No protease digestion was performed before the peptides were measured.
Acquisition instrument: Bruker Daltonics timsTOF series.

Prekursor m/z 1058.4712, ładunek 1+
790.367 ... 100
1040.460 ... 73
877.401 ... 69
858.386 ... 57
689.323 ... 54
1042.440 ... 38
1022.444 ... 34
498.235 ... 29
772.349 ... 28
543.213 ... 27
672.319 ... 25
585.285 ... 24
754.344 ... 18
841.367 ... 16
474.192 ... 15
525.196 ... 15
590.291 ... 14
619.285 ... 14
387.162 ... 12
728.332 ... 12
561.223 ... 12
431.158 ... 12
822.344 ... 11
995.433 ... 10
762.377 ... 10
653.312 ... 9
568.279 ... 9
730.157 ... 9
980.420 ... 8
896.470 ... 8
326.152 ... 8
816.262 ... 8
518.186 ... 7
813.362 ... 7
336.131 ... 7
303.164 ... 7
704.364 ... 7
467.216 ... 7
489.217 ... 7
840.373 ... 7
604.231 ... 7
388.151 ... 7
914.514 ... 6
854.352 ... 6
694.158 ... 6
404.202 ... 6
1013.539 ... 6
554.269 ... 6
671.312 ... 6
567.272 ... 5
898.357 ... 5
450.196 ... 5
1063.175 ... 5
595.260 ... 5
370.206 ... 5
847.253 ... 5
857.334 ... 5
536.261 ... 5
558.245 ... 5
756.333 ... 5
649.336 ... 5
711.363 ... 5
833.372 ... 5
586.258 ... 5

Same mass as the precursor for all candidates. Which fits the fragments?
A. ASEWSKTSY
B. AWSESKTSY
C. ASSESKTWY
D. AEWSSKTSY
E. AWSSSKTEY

D, AEWSSKTSY. Count the b and y ions that match: 6 for A, 6 for B, 3 for C, 9 for D and 1 for E.

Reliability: 99%
Peak labels:
303.164: internal SSK
387.162: b3
474.192: b4
543.213: b5-18
561.223: b5
567.272: y5-18
585.285: y5
671.312: b6-18
672.319: y6
689.323: b6
762.377: a7
772.349: b7-18
790.367: b7
840.373: y7-18
841.367: y7-17
858.386: y7
877.401: b8
1040.460: parent-18